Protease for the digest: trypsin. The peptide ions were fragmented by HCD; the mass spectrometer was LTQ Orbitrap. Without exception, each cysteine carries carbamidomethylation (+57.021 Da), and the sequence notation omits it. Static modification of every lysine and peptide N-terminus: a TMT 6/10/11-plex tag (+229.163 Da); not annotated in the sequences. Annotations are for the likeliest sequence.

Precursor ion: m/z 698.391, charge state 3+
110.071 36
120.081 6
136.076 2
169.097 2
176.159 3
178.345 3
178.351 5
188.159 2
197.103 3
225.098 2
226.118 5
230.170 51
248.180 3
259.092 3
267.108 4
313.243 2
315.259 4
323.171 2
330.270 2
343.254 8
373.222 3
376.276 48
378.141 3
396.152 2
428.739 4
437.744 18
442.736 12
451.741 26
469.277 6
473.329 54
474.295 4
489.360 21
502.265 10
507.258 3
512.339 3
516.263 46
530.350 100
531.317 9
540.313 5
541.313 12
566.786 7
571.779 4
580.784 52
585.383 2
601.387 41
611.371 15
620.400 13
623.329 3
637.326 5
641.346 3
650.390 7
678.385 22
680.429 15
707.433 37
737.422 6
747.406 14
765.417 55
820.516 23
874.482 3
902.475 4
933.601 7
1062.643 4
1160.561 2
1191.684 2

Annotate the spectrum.
y(1) +K 376.276 | y(2) +L 489.360 | y(3) +M 620.400 | y(4) +S 707.433 | y(5) +L 820.516 | y(6) +I 933.601 | y(7) +E 1062.643 | y(8) +E 1191.684 | b(1) +I 343.254 | b(2) +M 474.295 | b(3) +G 531.317 | b(4) +F 678.385 | b(5) +S 765.417 | b(6) +H 902.475 | b(6)++ 451.741 | b(7)++ +E 516.263 | b(8) +E 1160.561 | b(8)++ 580.784 | b(9)++ +I 637.326 | b(5)-H2O 747.406 | b(6)-H2O++ 442.736 | b(7)-H2O++ 507.258 | b(8)-H2O++ 571.779 | a(1) 315.259 | a(4) 650.390 | a(5) 737.422 | a(6) 874.482 | internal SH-CO 197.103 | internal SH 225.098 | internal EE 259.092 | internal HE 267.108 | internal HEE-H2O 378.141 | internal HEE 396.152 | imm(H) 110.071 | imm(F) 120.081 | tag ion 230.170

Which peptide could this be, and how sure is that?
  IMGFSHEEILSMLK (almost certain)